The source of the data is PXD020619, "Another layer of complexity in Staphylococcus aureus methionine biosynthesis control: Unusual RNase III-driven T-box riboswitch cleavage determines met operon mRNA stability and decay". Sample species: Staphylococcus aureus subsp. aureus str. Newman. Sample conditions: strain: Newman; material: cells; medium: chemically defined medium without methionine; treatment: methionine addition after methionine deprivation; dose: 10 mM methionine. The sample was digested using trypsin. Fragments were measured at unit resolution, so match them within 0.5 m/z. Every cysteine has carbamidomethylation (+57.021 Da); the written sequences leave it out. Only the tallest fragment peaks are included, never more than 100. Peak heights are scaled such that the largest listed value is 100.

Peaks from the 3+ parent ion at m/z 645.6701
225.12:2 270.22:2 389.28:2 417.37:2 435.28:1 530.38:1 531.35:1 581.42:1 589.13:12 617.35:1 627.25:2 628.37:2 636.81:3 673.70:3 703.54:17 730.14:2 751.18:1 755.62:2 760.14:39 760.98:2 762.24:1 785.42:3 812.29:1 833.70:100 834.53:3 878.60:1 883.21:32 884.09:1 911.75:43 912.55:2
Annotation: 703.54 y(12)++, 760.14 y(13)++ +L, 833.70 y(14)++ +F, 883.21 y(15)++ +V, 589.13 y(15)+++, 911.75 y(16)++ +G, 636.81 y(11)-H2O++
Shortlist:
  LGVFLDELGLTDEEKEK (confidence 0.99)
Elemental formula: C86H139N19O31
Calculated mass: 1933.9884 Da
Mass error: +0.0 ppm
Matched intensity: 86%
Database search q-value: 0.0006
Source protein: Amidohydrolase family protein (NWMN_2479, A0A0H3KJ04)
Protein positions: 304-320
Organism: Staphylococcus aureus
Measured neutral mass: 1933.988 Da
Residues the ladder does not order: D6-K17